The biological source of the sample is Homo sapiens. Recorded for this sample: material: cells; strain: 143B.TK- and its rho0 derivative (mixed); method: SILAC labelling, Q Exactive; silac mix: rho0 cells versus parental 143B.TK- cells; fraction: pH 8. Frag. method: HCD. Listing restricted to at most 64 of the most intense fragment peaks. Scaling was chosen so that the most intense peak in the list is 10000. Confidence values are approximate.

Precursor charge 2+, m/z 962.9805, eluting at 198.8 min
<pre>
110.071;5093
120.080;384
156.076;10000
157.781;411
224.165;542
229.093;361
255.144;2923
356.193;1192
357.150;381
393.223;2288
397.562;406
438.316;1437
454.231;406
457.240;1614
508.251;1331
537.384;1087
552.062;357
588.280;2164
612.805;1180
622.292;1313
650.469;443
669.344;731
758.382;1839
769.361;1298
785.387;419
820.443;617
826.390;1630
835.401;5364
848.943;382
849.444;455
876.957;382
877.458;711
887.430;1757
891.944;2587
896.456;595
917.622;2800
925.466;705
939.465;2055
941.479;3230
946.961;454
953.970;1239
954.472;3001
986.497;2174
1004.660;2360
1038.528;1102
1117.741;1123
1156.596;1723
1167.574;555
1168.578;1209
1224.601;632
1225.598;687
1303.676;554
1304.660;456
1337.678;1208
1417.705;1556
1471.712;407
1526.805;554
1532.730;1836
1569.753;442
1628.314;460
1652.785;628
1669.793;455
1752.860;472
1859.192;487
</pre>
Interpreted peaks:
y1 +H 156.076
y2 +V 255.144
y3 +T 356.193
y4 +T 457.240
y5 +M 588.280
y7 +GL 758.382
y8 +E 887.430
y9 +V 986.497
y11 +GI 1156.596
y12 +F 1303.676
y13 +N 1417.705
y14 +D 1532.730
y15 +H 1669.793
y15^2 835.401
y16^2 +I 891.944
b3 +(+43.01)-VIH 393.223
b4 +D 508.251
b5 +N 622.292
b6 +F 769.361
b7 +G 826.390
b8 +I 939.465
b9 +V 1038.528
b10 +E 1167.574
b11 +G 1224.601
b11^2 612.805
b12 +L 1337.678
b12^2 669.344
b14 +MT 1569.753
b14^2 785.387
b15-18 1652.785
b16-17 1752.860
precursor-18^2 953.970
precursor-17^2 954.472
imm H 110.071
imm F 120.080
b11 M+1 1225.598
Sequences that fit: {"(+43.01)-VIHDNFGIVEGLMTTVH": 0.99}
Mods: carbamylation on the N-terminus; Calculated mass: 1923.9513 Da; Mass error: -2.5 ppm; Species: Homo sapiens; Stretches of unproven order: none